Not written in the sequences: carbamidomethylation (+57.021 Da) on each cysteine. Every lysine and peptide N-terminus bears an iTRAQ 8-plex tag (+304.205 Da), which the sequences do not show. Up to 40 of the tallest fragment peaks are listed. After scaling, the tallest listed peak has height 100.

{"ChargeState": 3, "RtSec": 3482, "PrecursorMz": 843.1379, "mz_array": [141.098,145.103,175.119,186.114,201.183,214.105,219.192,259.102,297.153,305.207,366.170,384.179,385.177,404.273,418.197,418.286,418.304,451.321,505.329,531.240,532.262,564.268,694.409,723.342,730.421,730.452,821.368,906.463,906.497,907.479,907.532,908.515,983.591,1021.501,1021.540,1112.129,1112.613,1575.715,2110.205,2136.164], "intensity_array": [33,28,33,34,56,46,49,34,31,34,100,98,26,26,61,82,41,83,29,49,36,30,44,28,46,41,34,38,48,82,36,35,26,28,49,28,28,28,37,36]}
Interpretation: SLQSVGQIIGEVLRPLDNER - 90%
Theoretical neutral mass: 2526.4073 Da
Precursor error: -6.1 ppm
Cleavages seen: 5 of 19
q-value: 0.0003
Neutral mass: 2526.392 Da
Residues whose order the peaks leave open: Q3-D17
Ions assigned: y1 at 175.119 | y3 at 418.197 | b2 at 505.329 | b18++ at 1112.613 | b17 at 2110.205 | y19 at 2136.164

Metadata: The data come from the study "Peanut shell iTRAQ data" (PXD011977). Sample from Arachis hypogaea. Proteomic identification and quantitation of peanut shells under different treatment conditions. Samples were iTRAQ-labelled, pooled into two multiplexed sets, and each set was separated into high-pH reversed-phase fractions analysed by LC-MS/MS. Sample conditions: run type: fraction series; material: shell; extract: high-pH reversed-phase peptide fraction; itraq channels: mixed treatment conditions. The enzyme used for digestion was trypsin. What were the spectra measured on? TripleTOF 5600.